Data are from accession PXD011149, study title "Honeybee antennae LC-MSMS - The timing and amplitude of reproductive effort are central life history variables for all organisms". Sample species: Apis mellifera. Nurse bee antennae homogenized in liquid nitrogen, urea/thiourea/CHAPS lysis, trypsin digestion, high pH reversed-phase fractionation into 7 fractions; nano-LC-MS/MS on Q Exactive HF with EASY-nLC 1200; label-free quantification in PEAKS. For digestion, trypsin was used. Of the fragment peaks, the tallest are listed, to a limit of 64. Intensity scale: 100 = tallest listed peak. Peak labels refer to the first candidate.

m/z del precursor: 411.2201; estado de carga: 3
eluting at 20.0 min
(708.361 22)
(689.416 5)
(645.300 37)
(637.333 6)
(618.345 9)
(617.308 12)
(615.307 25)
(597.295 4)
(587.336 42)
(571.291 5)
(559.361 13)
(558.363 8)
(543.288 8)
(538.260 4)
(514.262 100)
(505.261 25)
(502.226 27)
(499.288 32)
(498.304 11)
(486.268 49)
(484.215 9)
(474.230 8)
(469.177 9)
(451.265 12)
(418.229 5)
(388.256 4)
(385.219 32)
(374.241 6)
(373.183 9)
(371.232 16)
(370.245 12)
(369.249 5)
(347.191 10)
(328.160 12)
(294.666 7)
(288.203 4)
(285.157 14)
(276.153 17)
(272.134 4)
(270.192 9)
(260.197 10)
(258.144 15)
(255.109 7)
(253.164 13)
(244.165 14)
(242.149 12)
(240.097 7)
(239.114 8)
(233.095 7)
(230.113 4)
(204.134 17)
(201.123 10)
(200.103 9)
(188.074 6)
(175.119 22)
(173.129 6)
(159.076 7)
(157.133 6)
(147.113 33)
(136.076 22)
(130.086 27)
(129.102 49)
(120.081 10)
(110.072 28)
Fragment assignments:
* 147.113 = y_1
* 260.197 = y_2
* 388.256 = y_3
* 270.192 = b_2
* 385.219 = b_3
* 514.262 = b_4
* 645.300 = b_5
* 129.102 = y_1-H2O
* 130.086 = y_1-NH3
* 370.245 = y_3-H2O
* 371.232 = y_3-NH3
* 498.304 = y_4-H2O
* 499.288 = y_4-NH3
* 253.164 = b_2-NH3
* 486.268 = a_4
* 617.308 = a_5
* 328.160 = internal-AQQ
Putative peptide: IRDEMAQQLK
Confidence in the match: firm, 99%
Mods: none | Calculated mass: 1230.6391 Da | Bond coverage: 7 of 9 | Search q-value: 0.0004 | Protein match: Lamin-C isoform X1 (LOC413222, A0A7M7IPV2) | Taxon: Apis mellifera | Precursor neutral mass: 1230.638 Da